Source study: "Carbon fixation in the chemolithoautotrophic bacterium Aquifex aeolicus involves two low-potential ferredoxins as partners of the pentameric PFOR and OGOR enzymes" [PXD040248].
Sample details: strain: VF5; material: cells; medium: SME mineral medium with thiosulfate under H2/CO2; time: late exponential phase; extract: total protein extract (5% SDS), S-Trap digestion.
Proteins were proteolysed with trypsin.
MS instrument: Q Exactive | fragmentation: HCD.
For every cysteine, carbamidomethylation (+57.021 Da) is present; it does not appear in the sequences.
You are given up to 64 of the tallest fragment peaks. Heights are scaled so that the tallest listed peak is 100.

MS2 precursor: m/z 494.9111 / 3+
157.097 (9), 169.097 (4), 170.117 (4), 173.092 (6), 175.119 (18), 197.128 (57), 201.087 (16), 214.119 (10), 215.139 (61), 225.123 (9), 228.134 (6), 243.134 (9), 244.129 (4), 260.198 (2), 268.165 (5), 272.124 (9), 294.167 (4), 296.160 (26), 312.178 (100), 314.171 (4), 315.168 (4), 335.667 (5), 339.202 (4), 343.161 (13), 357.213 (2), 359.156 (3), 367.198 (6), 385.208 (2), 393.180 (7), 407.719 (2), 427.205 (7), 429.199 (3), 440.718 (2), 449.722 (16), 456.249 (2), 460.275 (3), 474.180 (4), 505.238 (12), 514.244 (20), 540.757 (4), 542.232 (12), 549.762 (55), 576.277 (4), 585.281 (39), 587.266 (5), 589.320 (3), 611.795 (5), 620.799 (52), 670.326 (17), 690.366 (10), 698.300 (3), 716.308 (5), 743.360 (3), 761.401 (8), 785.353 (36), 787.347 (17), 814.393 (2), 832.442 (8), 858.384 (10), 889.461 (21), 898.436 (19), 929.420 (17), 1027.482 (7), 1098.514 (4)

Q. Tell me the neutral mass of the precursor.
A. 1481.711 Da, which is the difference m/z − 1.00728 multiplied by 3.

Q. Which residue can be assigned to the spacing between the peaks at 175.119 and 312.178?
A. Peak-to-peak difference 137.059; matches histidine (H), residue mass 137.059.

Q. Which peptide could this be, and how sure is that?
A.
1. EIAAAEIDKDDHR	0.99

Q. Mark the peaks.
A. 173.092 is AE-CO internal, 175.119 is y1, 201.087 is AE internal, 214.119 is AAA internal, 215.139 is a2, 225.123 is b2-H2O, 243.134 is b2, 244.129 is DK internal, 272.124 is AAE internal, 294.167 is y2-H2O, 296.160 is b3-H2O, 312.178 is y2, 314.171 is b3, 335.667 is y5(2+), 343.161 is AAAE internal, 357.213 is a4, 359.156 is DKD internal, 367.198 is b4-H2O, 385.208 is b4, 393.180 is y6(2+), 427.205 is y3, 429.199 is AEID internal, 440.718 is y7-H2O(2+), 449.722 is y7(2+), 456.249 is b5, 474.180 is DKDD internal, 505.238 is y8-H2O(2+), 514.244 is y8(2+), 540.757 is y9-H2O(2+), 542.232 is y4, 549.762 is y9(2+), 576.277 is y10-H2O(2+), 611.795 is y11-H2O(2+), 620.799 is y11(2+), 670.326 is y5, 785.353 is y6, 898.436 is y7, 1027.482 is y8, 1098.514 is y9
Probable second peptide in the scan: VGAATEAELK (2+, m/z 494.77): 157.097 is b2, 228.134 is b3, 260.198 is y2, 460.275 is y4, 589.320 is y5, 690.366 is y6, 761.401 is y7, 832.442 is y8, 889.461 is y9